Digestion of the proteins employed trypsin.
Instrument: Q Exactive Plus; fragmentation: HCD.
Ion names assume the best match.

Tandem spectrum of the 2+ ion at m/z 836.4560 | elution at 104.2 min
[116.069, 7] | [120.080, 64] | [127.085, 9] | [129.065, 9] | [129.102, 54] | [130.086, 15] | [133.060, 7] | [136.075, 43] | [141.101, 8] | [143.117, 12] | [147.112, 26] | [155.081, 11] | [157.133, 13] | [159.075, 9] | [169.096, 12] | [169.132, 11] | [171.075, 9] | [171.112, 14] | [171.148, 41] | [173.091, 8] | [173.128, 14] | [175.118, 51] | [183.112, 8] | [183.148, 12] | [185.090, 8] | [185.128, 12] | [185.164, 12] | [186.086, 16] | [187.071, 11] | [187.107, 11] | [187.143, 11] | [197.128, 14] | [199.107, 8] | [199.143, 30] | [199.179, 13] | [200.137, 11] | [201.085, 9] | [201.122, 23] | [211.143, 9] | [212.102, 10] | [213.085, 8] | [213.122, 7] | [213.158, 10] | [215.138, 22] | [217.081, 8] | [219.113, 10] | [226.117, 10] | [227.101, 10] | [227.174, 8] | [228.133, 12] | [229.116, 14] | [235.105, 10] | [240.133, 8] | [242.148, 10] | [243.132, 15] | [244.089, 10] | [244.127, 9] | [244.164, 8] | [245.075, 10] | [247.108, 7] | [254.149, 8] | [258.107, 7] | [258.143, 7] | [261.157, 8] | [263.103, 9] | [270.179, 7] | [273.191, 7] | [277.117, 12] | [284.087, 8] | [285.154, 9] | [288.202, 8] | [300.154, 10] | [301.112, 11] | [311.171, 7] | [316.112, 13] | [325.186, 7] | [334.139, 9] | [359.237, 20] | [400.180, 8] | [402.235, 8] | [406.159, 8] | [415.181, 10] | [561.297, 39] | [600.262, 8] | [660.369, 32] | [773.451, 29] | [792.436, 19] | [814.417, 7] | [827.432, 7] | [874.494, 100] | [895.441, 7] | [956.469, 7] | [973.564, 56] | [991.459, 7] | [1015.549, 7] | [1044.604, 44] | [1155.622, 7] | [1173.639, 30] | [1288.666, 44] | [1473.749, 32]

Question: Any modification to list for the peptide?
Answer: No reportable modification.

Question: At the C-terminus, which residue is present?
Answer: Arginine [R].

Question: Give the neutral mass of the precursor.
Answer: First m/z − 1.00728, then × 2: 1670.897 Da.

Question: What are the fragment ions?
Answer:
y1 +R	175.12
y2 +I	288.20
y3 +A	359.24
y5 +SD	561.30
y6 +V	660.37
y7 +L	773.45
y8 +T	874.49
y9 +V	973.56
y10 +A	1044.60
y11 +E	1173.64
y12 +D	1288.67
y14 +GQ	1473.75
b2 +VV	199.14
y11-H2O	1155.62
a2	171.15
parent-H2O++	827.43
int(VGQ)	285.15
int(EAV)	300.15
int(GQD)	301.11
int(DEA)	316.11
int(VGQD)	400.18
int(DEAV)	415.18

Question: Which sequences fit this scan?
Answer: VVGQDEAVTLVSDAIR [very likely, 90%]